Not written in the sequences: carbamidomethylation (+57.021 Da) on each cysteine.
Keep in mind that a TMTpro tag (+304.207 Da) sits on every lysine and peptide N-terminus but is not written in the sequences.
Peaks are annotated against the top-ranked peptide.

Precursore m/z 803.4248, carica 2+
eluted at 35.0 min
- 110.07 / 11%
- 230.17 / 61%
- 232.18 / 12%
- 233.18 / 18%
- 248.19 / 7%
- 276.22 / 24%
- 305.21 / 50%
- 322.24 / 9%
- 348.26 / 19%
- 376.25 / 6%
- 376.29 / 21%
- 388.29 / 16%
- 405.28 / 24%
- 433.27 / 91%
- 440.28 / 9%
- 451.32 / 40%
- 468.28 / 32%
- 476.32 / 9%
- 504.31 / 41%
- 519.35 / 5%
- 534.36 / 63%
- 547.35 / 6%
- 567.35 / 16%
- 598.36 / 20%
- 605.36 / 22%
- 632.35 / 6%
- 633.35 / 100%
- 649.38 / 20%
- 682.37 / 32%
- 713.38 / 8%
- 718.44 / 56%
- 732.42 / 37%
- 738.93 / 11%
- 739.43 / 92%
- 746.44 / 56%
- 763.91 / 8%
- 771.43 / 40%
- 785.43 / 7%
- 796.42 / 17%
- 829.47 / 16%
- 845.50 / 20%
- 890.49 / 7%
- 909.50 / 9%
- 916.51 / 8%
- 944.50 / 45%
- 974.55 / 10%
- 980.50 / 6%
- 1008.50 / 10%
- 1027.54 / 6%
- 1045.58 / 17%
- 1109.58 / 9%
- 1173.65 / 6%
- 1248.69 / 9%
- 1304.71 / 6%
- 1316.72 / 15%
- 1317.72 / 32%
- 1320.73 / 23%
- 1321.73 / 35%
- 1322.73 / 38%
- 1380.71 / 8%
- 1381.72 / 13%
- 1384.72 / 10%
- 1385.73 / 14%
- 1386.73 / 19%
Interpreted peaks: cleaved tag 305.21 | a1 405.28 | b1 433.27 | y1 451.32 | a2 476.32 | b2 504.31 | y2-CH4SO 534.36 | y2 598.36 | a3 605.36 | b3 633.35 | y3-CH4SO 649.38 | y3 713.38 | a4 718.44 | b4 746.44 | parent-CH4SO++ 771.43 | y4-CH4SO 796.42 | b5-CH4SO 829.47 | y5-CH4SO 909.50 | b6-CH4SO 944.50 | a6 980.50 | b6 1008.50 | y7-CH4SO 1109.58
Call: QAEIM[+15.9949]DM[+15.9949]K
Confidence: 99%
Modified residues: oxidation on M5 and oxidation on M7
Calculated mass: 1604.8399 Da
Mass error: -3.0 ppm
From protein: Charged multivesicular body protein 2a (CHMP2A, O43633)
Location: 132-139
Residues the ladder does not order: none

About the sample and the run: The sample derives from Homo sapiens. The sample: strain: PC3; fraction: 5. The proteins underwent trypsin digestion. Instrument = Q Exactive; fragmentation = HCD.